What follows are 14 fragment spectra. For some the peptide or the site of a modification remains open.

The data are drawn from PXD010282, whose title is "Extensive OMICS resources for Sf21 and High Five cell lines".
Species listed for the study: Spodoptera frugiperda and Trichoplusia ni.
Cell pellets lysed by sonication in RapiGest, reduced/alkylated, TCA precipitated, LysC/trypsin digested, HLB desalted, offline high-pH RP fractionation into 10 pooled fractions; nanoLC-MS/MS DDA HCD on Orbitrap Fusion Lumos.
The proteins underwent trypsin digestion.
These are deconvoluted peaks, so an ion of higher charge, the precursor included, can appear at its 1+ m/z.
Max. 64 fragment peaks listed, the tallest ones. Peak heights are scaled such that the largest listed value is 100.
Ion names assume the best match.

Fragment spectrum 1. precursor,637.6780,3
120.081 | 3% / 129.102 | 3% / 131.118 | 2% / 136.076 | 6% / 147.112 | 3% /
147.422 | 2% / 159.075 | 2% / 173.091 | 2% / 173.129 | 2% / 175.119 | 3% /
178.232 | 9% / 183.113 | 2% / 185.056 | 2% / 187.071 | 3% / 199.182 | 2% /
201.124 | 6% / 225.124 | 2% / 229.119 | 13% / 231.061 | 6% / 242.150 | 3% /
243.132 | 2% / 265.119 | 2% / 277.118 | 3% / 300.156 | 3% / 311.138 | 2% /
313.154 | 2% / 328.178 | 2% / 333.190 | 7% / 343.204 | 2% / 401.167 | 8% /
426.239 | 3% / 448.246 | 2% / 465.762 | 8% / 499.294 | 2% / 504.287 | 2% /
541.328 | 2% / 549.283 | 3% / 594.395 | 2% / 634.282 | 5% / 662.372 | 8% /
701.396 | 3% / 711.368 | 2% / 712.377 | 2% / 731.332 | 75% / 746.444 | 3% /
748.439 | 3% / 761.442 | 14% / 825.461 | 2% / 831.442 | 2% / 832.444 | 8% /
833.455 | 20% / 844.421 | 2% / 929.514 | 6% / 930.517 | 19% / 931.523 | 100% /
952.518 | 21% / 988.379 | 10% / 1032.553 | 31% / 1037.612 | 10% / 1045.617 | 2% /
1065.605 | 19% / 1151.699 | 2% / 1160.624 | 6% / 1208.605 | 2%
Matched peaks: 175.12 y1 +R | 333.19 y3 +GT | 634.28 y6 +EGD | 731.33 y7 +P | 844.42 y8 +L | 173.09 b2 +AT | 343.20 b4 +GL | 499.29 b5 +R | 711.37 b7 +PD | 952.52 b9 +LQ | 1065.61 b10 +L | 831.44 y15-H2O++ | 1037.61 a10 | 712.38 b7 iso1
Shortlist: {"ATGLRPDLQLLPEGDGTR picked at isotope +2": 0.99}

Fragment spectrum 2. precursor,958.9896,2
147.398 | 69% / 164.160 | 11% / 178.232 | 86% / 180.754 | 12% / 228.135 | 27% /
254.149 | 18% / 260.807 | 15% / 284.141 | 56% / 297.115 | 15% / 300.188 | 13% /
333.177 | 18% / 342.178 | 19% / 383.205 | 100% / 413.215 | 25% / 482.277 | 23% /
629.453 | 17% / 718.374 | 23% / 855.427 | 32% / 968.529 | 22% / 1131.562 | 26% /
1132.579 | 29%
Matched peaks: 333.18 y3 +ADK | 718.37 y7 | 855.43 y8 +H | 968.53 y9 +I | 1131.56 y10 +Y | 228.14 b2 +VQ | 342.18 b3 +N | 413.22 b4 +A
Shortlist: {"VQNAMQLYIHSQAVADK picked at isotope +1": 0.99}

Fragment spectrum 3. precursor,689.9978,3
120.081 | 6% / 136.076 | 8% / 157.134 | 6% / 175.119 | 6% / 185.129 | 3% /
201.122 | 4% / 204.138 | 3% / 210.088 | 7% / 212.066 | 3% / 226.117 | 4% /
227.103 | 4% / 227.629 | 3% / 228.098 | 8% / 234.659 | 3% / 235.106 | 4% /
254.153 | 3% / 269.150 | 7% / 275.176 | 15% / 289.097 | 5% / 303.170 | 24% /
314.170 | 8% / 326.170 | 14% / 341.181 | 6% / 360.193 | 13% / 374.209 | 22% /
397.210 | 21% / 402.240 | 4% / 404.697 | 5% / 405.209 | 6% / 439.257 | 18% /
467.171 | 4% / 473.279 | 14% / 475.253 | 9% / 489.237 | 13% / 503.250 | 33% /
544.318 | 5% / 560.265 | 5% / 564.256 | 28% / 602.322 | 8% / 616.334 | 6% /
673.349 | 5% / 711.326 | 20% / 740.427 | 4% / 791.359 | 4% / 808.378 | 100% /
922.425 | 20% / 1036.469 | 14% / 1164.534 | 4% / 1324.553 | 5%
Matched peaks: 175.12 y1 +R | 564.26 y4 +C(cam)QT | 711.33 y5 +F | 808.38 y6 +P | 404.70 y6++ | 922.43 y7 +N | 1036.47 y8 +N | 1164.53 y9 +Q | 1324.55 y10 +C(cam) | 791.36 y6-NH3 | 228.10 b3-H2O | 341.18 b4-H2O | 201.12 int SL | 289.10 int C(cam)Q | 120.08 imm(F)
Shortlist: {"ASSLLGTLC(cam)QNNPFC(cam)QTR picked at isotope +1": 0.90}

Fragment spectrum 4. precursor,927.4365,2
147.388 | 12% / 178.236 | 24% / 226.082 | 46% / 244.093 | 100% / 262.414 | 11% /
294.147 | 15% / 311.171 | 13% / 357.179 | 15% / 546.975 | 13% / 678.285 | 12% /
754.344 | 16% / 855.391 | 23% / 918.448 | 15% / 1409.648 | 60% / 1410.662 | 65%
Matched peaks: 754.34 y7 | 855.39 y8 +T | 1409.65 y13 | 244.09 b2 +EN | 357.18 b3 +I | 226.08 b2-H2O | 1410.66 y13 iso1
Shortlist: {"ENISPENTLTSSMSNTK picked at isotope +1": 0.90}

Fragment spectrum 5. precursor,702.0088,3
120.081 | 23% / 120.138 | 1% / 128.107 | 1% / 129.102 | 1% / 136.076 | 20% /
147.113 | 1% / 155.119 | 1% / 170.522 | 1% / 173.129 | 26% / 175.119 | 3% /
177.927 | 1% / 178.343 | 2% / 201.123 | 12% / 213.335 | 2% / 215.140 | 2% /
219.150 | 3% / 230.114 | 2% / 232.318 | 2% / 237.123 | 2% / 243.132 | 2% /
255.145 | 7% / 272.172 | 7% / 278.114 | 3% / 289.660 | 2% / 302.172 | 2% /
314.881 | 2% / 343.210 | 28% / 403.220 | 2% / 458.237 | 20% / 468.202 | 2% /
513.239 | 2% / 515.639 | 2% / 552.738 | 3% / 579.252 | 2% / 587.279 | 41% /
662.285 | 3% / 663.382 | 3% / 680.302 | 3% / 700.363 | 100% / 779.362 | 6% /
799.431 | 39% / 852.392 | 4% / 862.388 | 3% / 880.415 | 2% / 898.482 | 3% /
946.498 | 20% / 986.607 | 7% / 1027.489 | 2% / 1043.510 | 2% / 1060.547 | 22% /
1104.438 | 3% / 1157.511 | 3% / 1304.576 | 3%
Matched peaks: 175.12 y1 +R | 272.17 y2 +P | 343.21 y3 +A | 458.24 y4 +D | 587.28 y5 +E | 700.36 y6 +L | 799.43 y7 +V | 946.50 y8 +F | 1060.55 y9 +N | 201.12 b2 +TV | 302.17 b3 +T | 403.22 b4 +T | 779.36 b7 +M(ox)TQ | 880.42 b8 +T | 1157.51 b10 +YN | 1304.58 b11 +F | 255.15 y2-NH3 | 1043.51 y9-NH3 | 173.13 a2 | 230.11 int TQ | 278.11 int YN | 120.08 imm(F) | 136.08 imm(Y)
Shortlist: {"TVTTM(ox)TQTYNFVLEDAPR picked at isotope +1": 0.99}

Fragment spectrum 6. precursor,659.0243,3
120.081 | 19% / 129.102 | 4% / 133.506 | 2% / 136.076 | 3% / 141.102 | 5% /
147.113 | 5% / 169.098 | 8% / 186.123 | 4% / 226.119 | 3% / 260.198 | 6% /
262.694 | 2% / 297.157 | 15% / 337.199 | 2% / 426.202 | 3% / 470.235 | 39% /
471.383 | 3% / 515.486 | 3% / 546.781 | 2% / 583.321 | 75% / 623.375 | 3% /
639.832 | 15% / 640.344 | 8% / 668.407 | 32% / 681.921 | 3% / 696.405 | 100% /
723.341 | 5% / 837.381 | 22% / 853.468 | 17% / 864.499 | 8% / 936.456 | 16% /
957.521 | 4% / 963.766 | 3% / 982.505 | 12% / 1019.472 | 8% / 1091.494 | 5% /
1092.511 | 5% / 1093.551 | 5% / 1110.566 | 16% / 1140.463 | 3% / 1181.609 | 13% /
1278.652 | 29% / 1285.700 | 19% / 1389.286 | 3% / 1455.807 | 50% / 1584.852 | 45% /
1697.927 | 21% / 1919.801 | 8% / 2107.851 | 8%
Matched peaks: 147.11 y1 +K | 260.20 y2 +L | 623.38 y5 +SYL | 853.47 y7 +TE | 982.51 y8 +E | 1110.57 y9 +Q | 1181.61 y10 +A | 1278.65 y11 +P | 639.83 y11++ | 470.24 b4 | 583.32 b5 +L | 696.41 b6 +I | 864.50 b8 +PA | 129.10 y1-H2O | 1093.55 y9-NH3 | 546.78 y9-H2O++ | 337.20 b3-H2O | 668.41 a6 | 141.10 int PA-CO | 169.10 int PA | 297.16 int PAQ | 136.08 imm(Y)
Shortlist: {"RTPDLIPAQETESYLLK picked at isotope +1": 0.99}

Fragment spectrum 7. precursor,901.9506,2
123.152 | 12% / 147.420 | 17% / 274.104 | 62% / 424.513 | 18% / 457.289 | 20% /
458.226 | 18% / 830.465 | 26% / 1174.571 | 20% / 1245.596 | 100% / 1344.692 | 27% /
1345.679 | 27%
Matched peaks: 830.47 y8 | 1174.57 y11 +DND | 1245.60 y12 +A | 1344.69 y13 +V | 274.10 b3 +TGD | 458.23 b5 +LA
Shortlist: {"TGDLAVADNDGVVTIADR picked at isotope +1": 0.90}

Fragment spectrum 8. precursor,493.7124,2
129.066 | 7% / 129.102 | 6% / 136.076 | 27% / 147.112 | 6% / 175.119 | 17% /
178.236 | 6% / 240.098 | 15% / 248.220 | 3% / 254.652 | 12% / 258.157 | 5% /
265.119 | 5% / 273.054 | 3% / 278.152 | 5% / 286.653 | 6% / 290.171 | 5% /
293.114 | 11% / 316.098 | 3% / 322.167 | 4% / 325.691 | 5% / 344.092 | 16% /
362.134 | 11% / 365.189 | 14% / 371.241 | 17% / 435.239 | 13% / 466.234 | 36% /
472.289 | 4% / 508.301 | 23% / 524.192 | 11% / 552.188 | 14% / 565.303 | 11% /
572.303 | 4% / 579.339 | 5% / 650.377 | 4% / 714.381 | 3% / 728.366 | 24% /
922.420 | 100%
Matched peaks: 175.12 y1 +R | 435.24 y3 +LM(ox) | 572.30 y4 +H | 286.65 y4++ | 714.38 y6 +AA | 273.05 b2 +C(pyrocam)E | 344.09 b3 +A | 552.19 b5 +AH | 258.16 y2-CH4SO | 371.24 y3-CH4SO | 508.30 y4-CH4SO | 254.65 y4-CH4SO++ | 579.34 y5-CH4SO | 650.38 y6-CH4SO | 316.10 a3 | 524.19 a5
Shortlist: {"C(pyrocam)EAAHLM(ox)R": 0.65}

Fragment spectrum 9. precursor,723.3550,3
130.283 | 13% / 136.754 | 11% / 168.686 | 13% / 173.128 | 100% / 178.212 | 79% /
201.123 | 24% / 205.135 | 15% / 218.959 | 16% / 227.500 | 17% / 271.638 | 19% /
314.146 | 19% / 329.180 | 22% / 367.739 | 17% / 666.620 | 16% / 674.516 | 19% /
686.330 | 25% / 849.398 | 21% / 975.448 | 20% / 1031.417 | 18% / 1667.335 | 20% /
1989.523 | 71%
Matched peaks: 686.33 y5 | 849.40 y6 +Y | 201.12 b2 +SL | 329.18 b3 +Q | 975.45 y16-NH3++ | 173.13 a2 | 314.15 int QAN
Shortlist: {"SLQANIESFSLQYHEC(cam)LK picked at isotope +1": 0.60}

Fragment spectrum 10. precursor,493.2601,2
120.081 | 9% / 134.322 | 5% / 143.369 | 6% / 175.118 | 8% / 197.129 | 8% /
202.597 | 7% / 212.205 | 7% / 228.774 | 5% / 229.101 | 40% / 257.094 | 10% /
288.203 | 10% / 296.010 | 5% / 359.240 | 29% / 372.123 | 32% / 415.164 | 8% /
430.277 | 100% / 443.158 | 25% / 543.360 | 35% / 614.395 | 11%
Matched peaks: 175.12 y1 +R | 288.20 y2 +L | 359.24 y3 +A | 430.28 y4 +A | 543.36 y5 +L | 614.40 y6 +A | 257.09 b2 +C(pyrocam)L | 372.12 b3 +D | 443.16 b4 +A | 229.10 a2 | 415.16 a4
Shortlist: {"C(pyrocam)LDALAALR": 0.75}

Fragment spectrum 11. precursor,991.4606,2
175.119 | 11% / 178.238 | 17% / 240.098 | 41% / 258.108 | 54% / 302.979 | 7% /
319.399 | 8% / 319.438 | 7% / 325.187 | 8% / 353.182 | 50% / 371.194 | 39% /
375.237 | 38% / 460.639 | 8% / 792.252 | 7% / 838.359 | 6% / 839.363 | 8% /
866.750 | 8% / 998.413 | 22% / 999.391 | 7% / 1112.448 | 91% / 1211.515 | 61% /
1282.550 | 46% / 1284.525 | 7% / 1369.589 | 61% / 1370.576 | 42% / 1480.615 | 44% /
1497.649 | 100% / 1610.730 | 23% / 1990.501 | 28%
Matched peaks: 175.12 y1 +R | 375.24 y3 +SL | 838.36 y7 | 998.41 y8 +C(cam) | 1112.45 y9 +N | 1211.52 y10 +V | 1282.55 y11 +A | 1369.59 y12 +S | 1497.65 y13 +Q | 1610.73 y14 +I | 258.11 b2 +EQ | 371.19 b3 +L | 1480.62 y13-NH3 | 240.10 b2-H2O | 353.18 b3-H2O | 839.36 y7 iso1
Shortlist: {"EQLIQSAVNC(cam)STC(cam)DSLR picked at isotope +1": 0.99}

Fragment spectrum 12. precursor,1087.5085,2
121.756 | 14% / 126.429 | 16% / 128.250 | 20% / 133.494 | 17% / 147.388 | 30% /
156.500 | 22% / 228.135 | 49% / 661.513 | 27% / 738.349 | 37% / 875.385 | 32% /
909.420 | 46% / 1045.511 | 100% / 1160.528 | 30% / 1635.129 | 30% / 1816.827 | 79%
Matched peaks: 738.35 y6 | 875.39 y7 +H | 1045.51 y9 +AV | 1160.53 y10 +D | 1816.83 y16 | 228.14 b2 +NL
Shortlist: {"NLEPTSEEIDAVHAEFSER picked at isotope +1": 0.90}

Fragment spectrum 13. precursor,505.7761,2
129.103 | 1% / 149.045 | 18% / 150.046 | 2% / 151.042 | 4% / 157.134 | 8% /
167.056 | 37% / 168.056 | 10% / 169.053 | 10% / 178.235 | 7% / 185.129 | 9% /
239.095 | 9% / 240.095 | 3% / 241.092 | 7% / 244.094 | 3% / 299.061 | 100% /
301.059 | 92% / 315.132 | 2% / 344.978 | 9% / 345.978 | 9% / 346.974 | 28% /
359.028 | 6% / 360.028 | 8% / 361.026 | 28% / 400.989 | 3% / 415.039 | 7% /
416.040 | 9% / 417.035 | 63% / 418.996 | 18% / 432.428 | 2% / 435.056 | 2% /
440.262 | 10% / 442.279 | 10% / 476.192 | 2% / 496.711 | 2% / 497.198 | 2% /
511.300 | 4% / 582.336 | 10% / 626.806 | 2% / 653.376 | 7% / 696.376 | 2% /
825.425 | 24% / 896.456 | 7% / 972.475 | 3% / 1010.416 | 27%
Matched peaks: 440.26 y4 | 511.30 y5 +A | 582.34 y6 +A | 653.38 y7 +A | 825.43 y9 +GD | 896.46 y10 +A | 185.13 b2 +LA | 157.13 a2
Shortlist: {"LAGDAAAPAPR picked at isotope +1": 0.90}

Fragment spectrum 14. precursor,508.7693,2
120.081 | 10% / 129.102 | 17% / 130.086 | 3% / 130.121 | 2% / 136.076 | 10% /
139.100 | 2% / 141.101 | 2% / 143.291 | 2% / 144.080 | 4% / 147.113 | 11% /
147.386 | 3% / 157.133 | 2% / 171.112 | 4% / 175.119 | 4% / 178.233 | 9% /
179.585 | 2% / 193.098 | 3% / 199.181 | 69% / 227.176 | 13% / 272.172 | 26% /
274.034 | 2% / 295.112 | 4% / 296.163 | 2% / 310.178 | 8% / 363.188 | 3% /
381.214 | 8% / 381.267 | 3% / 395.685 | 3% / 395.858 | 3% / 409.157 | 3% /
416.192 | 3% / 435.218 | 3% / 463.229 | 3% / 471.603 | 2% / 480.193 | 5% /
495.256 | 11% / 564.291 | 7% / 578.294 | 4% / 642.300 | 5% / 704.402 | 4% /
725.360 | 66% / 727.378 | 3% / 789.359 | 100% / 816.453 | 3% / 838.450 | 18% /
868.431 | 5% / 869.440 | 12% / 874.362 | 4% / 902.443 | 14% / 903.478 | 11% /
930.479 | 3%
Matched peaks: 147.11 y1 +K | 310.18 y2 +Y | 381.21 y3 +A | 495.26 y4 +N | 642.30 y5 +M(ox) | 789.36 y6 +F | 902.44 y7 +I | 227.18 b2 +II | 129.10 y1-H2O | 130.09 y1-NH3 | 578.29 y5-CH4SO | 725.36 y6-CH4SO | 838.45 y7-CH4SO | 199.18 a2 | 295.11 int FM(ox) | 409.16 int FM(ox)N | 480.19 int FM(ox)NA | 120.08 imm(F) | 136.08 imm(Y)
Shortlist: {"IIFM(ox)NAYK picked at isotope +1": 0.99}